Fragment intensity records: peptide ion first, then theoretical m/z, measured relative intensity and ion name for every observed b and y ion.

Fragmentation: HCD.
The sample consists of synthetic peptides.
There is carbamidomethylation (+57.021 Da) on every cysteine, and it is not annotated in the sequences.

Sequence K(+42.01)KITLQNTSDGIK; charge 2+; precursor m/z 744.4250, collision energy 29
147.113 17 y1+
260.197 3 y2+
299.208 64 b2+
317.218 29 y3+
412.292 54 b3+
432.245 5 y4+
513.340 5 b4+
519.277 4 y5+
614.830 25 b11++
620.325 8 y6+
626.424 9 b5+
659.372 35 y12++
734.368 21 y7+
754.482 4 b6+
862.427 26 y8+
975.511 25 y9+
1076.558 77 y10+
1171.632 16 b10+
1189.642 100 y11+
1228.653 10 b11+

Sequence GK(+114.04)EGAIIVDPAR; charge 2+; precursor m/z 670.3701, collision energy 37
175.119 19 y1+
246.156 2 y2+
300.167 6 b2+
343.209 100 y3+
429.209 7 b3+
458.236 4 y4+
670.388 33 y6+
783.472 14 y7+
854.509 5 y8+
911.531 28 y9+
1040.573 32 y10+

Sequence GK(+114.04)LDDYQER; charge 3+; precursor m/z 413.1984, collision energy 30
175.119 29 y1+
298.145 4 y4++
300.167 26 b2+
304.162 52 y2+
413.251 41 b3+
432.220 100 y3+
528.278 15 b4+
595.283 36 y4+
643.305 54 b5+
710.310 20 y5+
806.368 6 b6+
825.337 19 y6+

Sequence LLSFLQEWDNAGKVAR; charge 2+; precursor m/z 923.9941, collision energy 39
175.119 32 y1+
227.175 60 b2+
246.156 17 y2+
314.207 34 b3+
345.224 15 y3+
461.276 10 b4+
473.319 7 y4+
508.767 3 y9++
530.341 22 y5+
601.378 20 y6+
715.421 100 y7+
830.448 44 y8+
831.461 6 b7+
1016.527 77 y9+
1017.540 17 b8+
1145.570 64 y10+
1273.628 46 y11+
1386.712 32 y12+
1533.781 10 y13+
1620.813 14 y14+

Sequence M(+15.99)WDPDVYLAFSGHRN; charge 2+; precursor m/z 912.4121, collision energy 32
289.162 6 y2+
334.122 65 b2+
426.221 6 y3+
449.149 61 b3+
483.242 10 y4+
570.274 25 y5+
582.301 5 y10++
661.229 5 b5+
688.341 19 y12++
717.343 31 y6+
745.855 5 y13++
760.297 7 b6+
788.380 49 y7+
901.464 35 y8+
923.360 4 b7+
1064.527 52 y9+
1163.596 32 y10+
1278.623 8 y11+
1375.675 100 y12+
1490.702 18 y13+

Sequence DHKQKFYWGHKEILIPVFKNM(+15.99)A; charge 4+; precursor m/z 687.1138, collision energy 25
253.093 6 b2+
351.133 2 y3+
411.713 100 y7++
468.255 4 y8++
474.240 4 b7++
479.228 2 y4+
566.623 6 b13+++
567.280 4 b8++
604.318 32 b14+++
626.297 21 y5+
637.342 4 b5+
642.012 74 b15+++
674.363 9 b16+++
725.365 8 y6+
822.418 68 y7+
849.431 9 b13++
905.973 28 b14++
962.515 49 b15++

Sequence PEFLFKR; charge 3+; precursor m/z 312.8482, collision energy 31
175.119 73 y1+
225.645 9 y3++
227.103 77 b2+
282.187 11 y4++
303.214 71 y2+
355.721 10 y5++
374.171 49 b3+
420.242 2 y6++
450.282 100 y3+
487.255 2 b4+
563.366 56 y4+
710.435 9 y5+

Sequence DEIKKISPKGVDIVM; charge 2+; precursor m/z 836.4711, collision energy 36
150.058 14 y1+
245.077 100 b2+
249.127 23 y2+
358.161 18 b3+
486.256 3 b4+
520.311 13 b9++
548.822 12 b10++
598.356 26 b11++
614.351 20 b5+
655.869 52 b12++
657.894 2 y12++
712.411 25 b13++
727.435 29 b6+
761.423 3 y7+
761.946 10 b14++
814.467 21 b7+
858.475 11 y8+
945.507 8 y9+
1039.615 5 b9+
1058.591 6 y10+
1096.636 2 b10+
1186.686 8 y11+
1195.704 4 b11+
1310.731 4 b12+
1314.781 2 y12+
1423.816 2 b13+

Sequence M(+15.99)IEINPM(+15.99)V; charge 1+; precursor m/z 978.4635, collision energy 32
261.127 29 b2+
265.122 12 y2+
362.174 100 y3+
390.169 40 b3+
476.217 13 y4+
503.253 8 b4+
589.301 3 y5+
617.296 5 b5+